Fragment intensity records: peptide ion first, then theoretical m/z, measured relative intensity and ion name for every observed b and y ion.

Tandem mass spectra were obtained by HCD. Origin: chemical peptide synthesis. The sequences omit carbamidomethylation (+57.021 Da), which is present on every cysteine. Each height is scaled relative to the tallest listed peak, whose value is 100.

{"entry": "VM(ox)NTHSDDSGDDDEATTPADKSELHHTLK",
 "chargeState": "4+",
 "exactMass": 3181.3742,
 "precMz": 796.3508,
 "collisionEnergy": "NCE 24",
 "ms2": [[147.113,6,"y1"],[247.111,9,"b2"],[588.217,32,"b11(2+)"],[593.307,7,"y16(3+)"],[645.731,25,"b12(2+)"],[669.992,14,"y18(3+)"],[688.370,45,"y12(2+)"],[703.244,52,"b13(2+)"],[708.334,13,"y19(3+)"],[727.342,9,"y20(3+)"],[738.894,32,"y13(2+)"],[748.446,6,"y6"],[756.352,6,"y21(3+)"],[767.765,38,"b14(2+)"],[789.418,79,"y14(2+)"],[803.284,21,"b15(2+)"],[824.936,100,"y15(2+)"],[853.808,8,"b16(2+)"],[889.458,26,"y16(2+)"],[916.346,8,"b8"],[946.971,24,"y17(2+)"],[979.431,27,"y27(3+)"],[1004.485,19,"y18(2+)"],[1028.443,8,"y28(3+)"],[1061.998,6,"y19(2+)"],[1134.025,6,"y21(2+)"],[1175.427,6,"b11"],[1405.481,6,"b13"]]}

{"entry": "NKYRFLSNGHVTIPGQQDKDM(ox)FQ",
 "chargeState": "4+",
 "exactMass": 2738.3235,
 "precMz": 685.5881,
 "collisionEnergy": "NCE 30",
 "ms2": [[136.074,7,"imm. Y"],[147.076,100,"y1"],[294.145,19,"y2"],[406.544,3,"b10(3+)"],[439.567,6,"b11(3+)"],[441.180,2,"y3"],[473.249,19,"b12(3+)"],[510.944,3,"b13(3+)"],[562.302,3,"b15(3+)"],[562.310,3,"b4"],[604.988,4,"b16(3+)"],[605.264,17,"y10(2+)"],[609.312,43,"b10(2+)"],[658.847,45,"b11(2+)"],[684.302,6,"y5"],[709.370,64,"b12(2+)"],[709.378,64,"b5"],[765.912,71,"b13(2+)"],[767.057,10,"b20(3+)"],[799.329,18,"y6"],[814.439,4,"b14(2+)"],[816.069,9,"b21(3+)"],[822.462,3,"b6"],[842.950,20,"b15(2+)"],[906.979,13,"b16(2+)"],[927.388,10,"y7"],[971.008,3,"b17(2+)"],[1023.537,3,"b8"],[1028.522,4,"b18(2+)"],[1080.558,4,"b9"],[1209.521,5,"y10"],[1217.617,2,"b10"],[1530.818,3,"b13"]]}

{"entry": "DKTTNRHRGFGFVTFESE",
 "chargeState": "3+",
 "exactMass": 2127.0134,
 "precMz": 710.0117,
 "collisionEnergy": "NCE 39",
 "ms2": [[148.060,100,"y1"],[235.092,74,"y2"],[244.129,10,"b2"],[345.177,3,"b3"],[505.268,4,"b8(2+)"],[635.824,11,"b11(2+)"],[709.358,31,"b12(2+)"],[716.369,6,"b6"],[758.892,18,"b13(2+)"],[809.416,17,"b14(2+)"],[882.950,8,"b15(2+)"],[947.471,15,"b16(2+)"]]}

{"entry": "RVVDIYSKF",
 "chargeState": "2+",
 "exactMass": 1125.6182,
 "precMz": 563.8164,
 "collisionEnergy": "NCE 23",
 "ms2": [[166.086,15,"y1"],[294.181,18,"y2"],[373.713,4,"b6(2+)"],[381.213,13,"y3"],[417.229,4,"b7(2+)"],[470.272,25,"b4"],[481.277,25,"b8(2+)"],[544.277,4,"y4"],[583.356,19,"b5"],[657.361,21,"y5"],[746.420,63,"b6"],[833.452,100,"b7"],[961.547,15,"b8"]]}

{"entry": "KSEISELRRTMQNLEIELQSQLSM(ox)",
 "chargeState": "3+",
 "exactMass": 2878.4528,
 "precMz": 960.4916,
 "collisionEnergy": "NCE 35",
 "ms2": [[166.053,69,"y1"],[216.134,2,"b2"],[253.085,100,"y2"],[345.177,1,"b3"],[366.169,21,"y3"],[458.261,1,"b4"],[494.228,3,"y4"],[581.260,3,"y5"],[730.388,3,"b12(2+)"],[787.409,4,"b13(2+)"],[787.420,4,"b7"],[843.951,3,"b14(2+)"],[908.473,19,"b15(2+)"],[943.521,1,"b8"],[965.015,8,"b16(2+)"],[1029.536,35,"b17(2+)"],[1086.078,24,"b18(2+)"],[1150.107,25,"b19(2+)"],[1193.623,10,"b20(2+)"],[1257.653,27,"b21(2+)"],[1314.195,9,"b22(2+)"],[1357.711,3,"b23(2+)"]]}

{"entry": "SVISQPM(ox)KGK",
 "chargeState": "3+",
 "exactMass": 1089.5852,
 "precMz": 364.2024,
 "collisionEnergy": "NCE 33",
 "ms2": [[147.113,15,"y1"],[187.108,24,"b2"],[204.134,14,"y2"],[240.136,2,"y4(2+)"],[288.662,8,"y5(2+)"],[300.192,1,"b3"],[332.229,27,"y3"],[396.208,7,"y7(2+)"],[452.750,4,"y8(2+)"],[479.265,8,"y4"],[576.317,100,"y5"],[704.376,3,"y6"],[791.408,23,"y7"]]}

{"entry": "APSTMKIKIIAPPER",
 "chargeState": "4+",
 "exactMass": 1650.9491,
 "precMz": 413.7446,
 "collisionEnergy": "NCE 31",
 "ms2": [[169.097,10,"b2"],[175.119,22,"y1"],[201.111,1,"y3(2+)"],[249.637,41,"y4(2+)"],[256.129,2,"b3"],[285.156,1,"y5(2+)"],[304.162,7,"y2"],[357.177,1,"b4"],[361.891,1,"b10(3+)"],[385.570,1,"b11(3+)"],[401.214,100,"y3"],[429.249,4,"b8(2+)"],[450.272,7,"b13(3+)"],[462.287,1,"y8(2+)"],[485.791,9,"b9(2+)"],[488.217,1,"b5"],[495.294,1,"y13(3+)"],[498.267,62,"y4"],[527.645,5,"y14(3+)"],[542.333,15,"b10(2+)"],[569.304,18,"y5"],[577.852,3,"b11(2+)"],[582.877,1,"y10(2+)"],[616.312,1,"b6"],[648.397,1,"y11(2+)"],[682.388,10,"y6"],[698.921,2,"y12(2+)"],[729.396,2,"b7"],[742.437,4,"y13(2+)"],[795.472,3,"y7"],[857.491,1,"b8"],[923.567,2,"y8"],[970.575,2,"b9"],[1036.651,1,"y9"],[1083.659,1,"b10"]]}

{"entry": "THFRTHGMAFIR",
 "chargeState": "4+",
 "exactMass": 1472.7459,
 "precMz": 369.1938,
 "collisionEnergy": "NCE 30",
 "ms2": [[144.605,1,"y2(2+)"],[175.119,49,"y1"],[218.139,2,"y3(2+)"],[239.114,27,"b2"],[260.802,13,"b6(3+)"],[279.809,6,"b7(3+)"],[288.203,63,"y2"],[390.699,21,"b6(2+)"],[412.554,1,"y10(3+)"],[419.209,100,"b7(2+)"],[435.271,63,"y3"],[458.240,10,"y11(3+)"],[484.730,19,"b8(2+)"],[506.309,60,"y4"],[520.248,9,"b9(2+)"],[542.283,4,"b4"],[618.327,5,"y10(2+)"],[637.349,5,"y5"],[643.331,1,"b5"],[694.370,4,"y6"],[837.411,5,"b7"]]}